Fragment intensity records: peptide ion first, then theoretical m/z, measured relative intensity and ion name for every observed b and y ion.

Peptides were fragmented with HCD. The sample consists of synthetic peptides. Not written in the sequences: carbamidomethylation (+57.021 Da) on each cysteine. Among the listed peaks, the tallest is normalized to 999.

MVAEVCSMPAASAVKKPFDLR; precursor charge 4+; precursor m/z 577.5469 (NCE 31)
175.12 60 y1
231.12 110 b2
288.20 440 y2
302.15 40 b3
324.18 20 y5²⁺
388.23 20 y6²⁺
431.20 130 b4
467.27 200 y13³⁺
530.26 70 b5
550.30 10 y4
580.84 70 y10²⁺
593.31 20 y16³⁺
616.36 140 y11²⁺
626.33 30 y17³⁺
647.35 210 y5
651.88 140 y12²⁺
690.29 20 b6
700.41 999 y13²⁺
765.93 80 y14²⁺
775.45 90 y6
777.33 70 b7
809.44 170 y15²⁺
889.46 120 y16²⁺
903.54 90 y7
908.37 10 b8
938.99 30 y17²⁺
1002.61 40 y8
1073.65 20 y9
1160.68 30 y10
1231.72 20 y11
1399.81 10 y13

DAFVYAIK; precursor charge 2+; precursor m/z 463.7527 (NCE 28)
147.11 166 y1
187.07 640 b2
260.20 179 y2
331.23 192 y3
334.14 243 b3
370.72 230 y6²⁺
433.21 38 b4
494.30 858 y4
593.37 807 y5
740.43 999 y6
811.47 13 y7

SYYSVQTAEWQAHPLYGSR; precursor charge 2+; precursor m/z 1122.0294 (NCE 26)
175.12 40 y1
319.17 150 y3
414.17 50 b3
482.24 50 y4
692.37 999 y6
758.37 40 y13²⁺
822.40 50 y14²⁺
829.43 380 y7
871.93 60 y15²⁺
900.47 200 y8
915.45 200 y16²⁺
996.98 230 y17²⁺
1028.53 230 y9
1214.61 290 y10
1343.65 210 y11
1414.69 310 y12
1515.73 170 y13
1551.69 250 b13
1643.79 60 y14

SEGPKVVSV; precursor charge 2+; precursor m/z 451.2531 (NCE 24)
118.09 430 y1
205.12 999 y2
217.08 509 b2
274.10 70 b3
304.19 40 y3
343.22 30 y7²⁺
349.20 30 b7²⁺
392.71 100 b8²⁺
499.25 30 b5
531.35 10 y5
598.32 180 b6
628.40 90 y6
685.42 609 y7
697.39 869 b7
784.42 529 b8

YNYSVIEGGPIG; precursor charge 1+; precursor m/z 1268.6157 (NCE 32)
189.12 20 y2
278.11 999 b2
286.18 390 y3
343.20 100 y4
400.22 50 y5
441.18 330 b3
528.21 190 b4
529.26 100 y6
627.28 140 b5
642.35 110 y7
740.36 80 b6
869.40 40 b7
926.43 20 b8
983.45 30 b9

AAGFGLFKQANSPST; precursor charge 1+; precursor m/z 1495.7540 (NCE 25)
517.28 70 b6
664.35 100 b7
704.32 40 y7
792.44 250 b8
832.42 210 y8
920.50 330 b9
979.48 120 y9
991.54 340 b10
1105.58 380 b11
1149.59 110 y11
1192.61 999 b12
1353.68 230 y13
1376.70 190 b14

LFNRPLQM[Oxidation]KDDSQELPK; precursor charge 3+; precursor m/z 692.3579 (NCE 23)
244.17 999 y2
859.91 333 b14²⁺
907.96 666 y15²⁺
916.45 999 b15²⁺
931.44 333 y8

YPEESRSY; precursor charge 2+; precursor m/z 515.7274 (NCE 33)
182.08 20 y1
261.12 50 b2
269.11 20 y2
390.17 10 b3
425.19 70 b7²⁺
434.20 999 y7²⁺
512.25 150 y4
641.29 340 y5
770.33 609 y6
849.37 10 b7
867.38 380 y7